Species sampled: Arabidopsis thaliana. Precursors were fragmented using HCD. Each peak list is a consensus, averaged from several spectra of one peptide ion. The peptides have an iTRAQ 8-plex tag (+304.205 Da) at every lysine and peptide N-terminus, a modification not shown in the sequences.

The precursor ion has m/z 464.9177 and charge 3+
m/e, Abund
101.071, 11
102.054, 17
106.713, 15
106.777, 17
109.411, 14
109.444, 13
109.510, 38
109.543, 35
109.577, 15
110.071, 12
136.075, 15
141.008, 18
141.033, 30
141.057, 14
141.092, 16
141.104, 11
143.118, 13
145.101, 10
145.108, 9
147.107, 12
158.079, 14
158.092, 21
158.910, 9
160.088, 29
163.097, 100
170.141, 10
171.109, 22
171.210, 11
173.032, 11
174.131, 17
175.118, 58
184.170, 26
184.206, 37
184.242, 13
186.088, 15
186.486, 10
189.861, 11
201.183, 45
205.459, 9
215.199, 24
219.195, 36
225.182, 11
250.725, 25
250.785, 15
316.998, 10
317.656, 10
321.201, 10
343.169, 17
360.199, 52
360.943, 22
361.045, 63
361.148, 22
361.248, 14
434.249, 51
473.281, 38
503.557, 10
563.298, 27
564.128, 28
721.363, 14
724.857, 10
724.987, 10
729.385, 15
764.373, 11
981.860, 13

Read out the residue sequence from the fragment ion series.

The 3+ precursor at m/z 464.9177 corresponds to a neutral mass of 1391.731 Da.

y-ion ladder, read starting at the C-terminus, from H2O plus a proton (19.018):
y1 175.118: +156.100 = R
y3 360.199: +185.081 = a gap that fits A + N, or G + Q (order open)
y4 473.281: +113.082 = L/I
y ion 729.385: +256.104 = a mass that would fit Q + Q
The whole peptide (MH+) lies 663.35 above the last y ion, matching an unread stretch

Here is the b series, read from the N-terminus and starting from a proton (1.007):
b1 434.249: +433.242 = E with the terminal +304.21
b2 563.298: +129.049 = E
b4 721.363: +158.065 = a gap that fits A + S, or G + T (order open)

Given the precursor mass, the b ion at 563.298 and the y ion at 729.385 break bonds that are 101.06 apart: T
Given the precursor mass, the b ion at 721.363 and the y ion at 729.385 break bonds that are 57.00 apart: G
Given the precursor mass, the b ion at 721.363 and the y ion at 473.281 break bonds that are 199.10 apart: a gap that fits A + Q (order open)

These steps get as far as EETG{199.10}L{185.081}R, leaving the gaps open. Each L may be isoleucine.

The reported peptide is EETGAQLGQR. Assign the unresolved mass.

199.10: AQ, 199.096 by calculation
185.081: GQ, 185.080 by calculation
Peptide mass: 1391.731 Da (calculated).

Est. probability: 0.99
Fragment assignments: y1 at 175.118; y3 at 360.199; y4 at 473.281; y7 at 729.385; b1 at 434.249; b2 at 563.298; b4 at 721.363; y1-17 at 158.092; y3-17 at 343.169; imm. Q at 101.071; imm. E at 102.054